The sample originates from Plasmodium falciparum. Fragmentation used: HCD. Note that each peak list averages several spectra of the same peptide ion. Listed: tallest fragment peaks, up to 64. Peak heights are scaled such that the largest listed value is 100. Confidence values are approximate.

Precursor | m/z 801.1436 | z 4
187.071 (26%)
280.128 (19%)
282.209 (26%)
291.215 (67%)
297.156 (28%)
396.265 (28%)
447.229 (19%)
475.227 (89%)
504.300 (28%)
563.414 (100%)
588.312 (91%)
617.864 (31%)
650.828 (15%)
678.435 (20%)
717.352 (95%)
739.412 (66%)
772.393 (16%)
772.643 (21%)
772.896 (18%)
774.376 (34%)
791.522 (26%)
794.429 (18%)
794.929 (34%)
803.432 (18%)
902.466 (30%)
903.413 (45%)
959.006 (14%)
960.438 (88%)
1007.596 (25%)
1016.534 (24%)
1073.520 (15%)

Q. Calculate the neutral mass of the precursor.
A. The neutral mass is 3200.545 Da, from (m/z − 1.00728) × 4.

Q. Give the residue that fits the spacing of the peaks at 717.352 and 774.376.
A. Observed difference: 57.024. Matching residue: glycine (G). Residue mass: 57.021.

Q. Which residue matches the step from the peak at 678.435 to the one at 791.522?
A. The step is 113.087; leucine or isoleucine (L/I) has residue mass 113.084 and matches it.

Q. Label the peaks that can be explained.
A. 187.07 -> internal-EG | 282.21 -> y2^2+ | 291.22 -> y1 | 396.27 -> y4^2+ | 447.23 -> a3 | 475.23 -> b3 | 504.30 -> y6^2+ | 563.41 -> y2 | 588.31 -> b4 | 617.86 -> y8^2+ | 678.44 -> y3 | 717.35 -> b5 | 739.41 -> y11^2+ | 774.38 -> b6 | 791.52 -> y4 | 794.43 -> y12-18^2+ | 794.93 -> y12-17^2+ | 803.43 -> y12^2+ | 902.47 -> y14-98^2+ | 903.41 -> b7 | 959.01 -> y15-98^2+ | 960.44 -> b8 | 1007.60 -> y6 | 1073.52 -> b9

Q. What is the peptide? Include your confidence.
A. (itraq4)-SNELEGEGINLS(ph)EQGGENITDLDK(itraq4)K(itraq4)
Reliability: firm

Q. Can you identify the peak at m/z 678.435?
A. Peak at m/z 678.435, assigned y3: the last 3 residues (DKK), charge 1+.